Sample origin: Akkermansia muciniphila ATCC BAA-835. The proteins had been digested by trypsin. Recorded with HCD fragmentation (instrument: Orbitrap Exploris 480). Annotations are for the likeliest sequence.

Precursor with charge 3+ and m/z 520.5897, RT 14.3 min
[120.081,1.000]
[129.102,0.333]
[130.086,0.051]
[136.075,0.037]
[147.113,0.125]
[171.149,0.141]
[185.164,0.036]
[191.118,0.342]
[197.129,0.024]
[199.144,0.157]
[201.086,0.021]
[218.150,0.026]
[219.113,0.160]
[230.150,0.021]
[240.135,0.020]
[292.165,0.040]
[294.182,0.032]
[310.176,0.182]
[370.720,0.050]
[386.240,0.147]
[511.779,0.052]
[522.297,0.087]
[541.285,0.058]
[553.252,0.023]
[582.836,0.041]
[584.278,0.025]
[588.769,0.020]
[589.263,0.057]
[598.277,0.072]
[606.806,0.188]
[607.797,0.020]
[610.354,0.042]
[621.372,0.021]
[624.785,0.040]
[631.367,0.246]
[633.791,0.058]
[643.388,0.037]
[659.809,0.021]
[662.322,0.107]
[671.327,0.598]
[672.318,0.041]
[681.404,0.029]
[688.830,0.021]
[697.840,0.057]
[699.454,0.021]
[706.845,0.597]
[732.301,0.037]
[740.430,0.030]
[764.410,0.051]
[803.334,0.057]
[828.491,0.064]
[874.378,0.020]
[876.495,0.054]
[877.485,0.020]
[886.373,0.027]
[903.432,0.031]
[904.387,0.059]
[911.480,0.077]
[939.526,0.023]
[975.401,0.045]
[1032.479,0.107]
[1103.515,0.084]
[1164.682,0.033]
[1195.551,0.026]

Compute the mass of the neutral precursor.
The m/z less the proton mass (1.00728), all multiplied by 3, is 1558.747 Da.

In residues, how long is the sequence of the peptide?
Number of residues: 13.

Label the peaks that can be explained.
- y1, 147.113
- y2, 310.176
- y5, 610.354
- y9++, 541.285
- y10++, 606.806
- y11++, 671.327
- y12++, 706.845
- b2, 219.113
- y1-H2O, 129.102
- y1-NH3, 130.086
- y2-H2O, 292.165
- y4-NH3, 522.297
- y11-H2O++, 662.322
- y12-H2O++, 697.840
- a2, 191.118
- internal AE, 201.086
- internal TK, 230.150
- F immonium, 120.081
- Y immonium, 136.075

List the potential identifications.
1) FAEMAREDATKYK (0.99)

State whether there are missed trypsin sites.
2, namely after R6 and K11.

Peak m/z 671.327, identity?
For m/z 671.327, the assignment is y11++: the last 11 residues (EMAREDATKYK), charge 2+.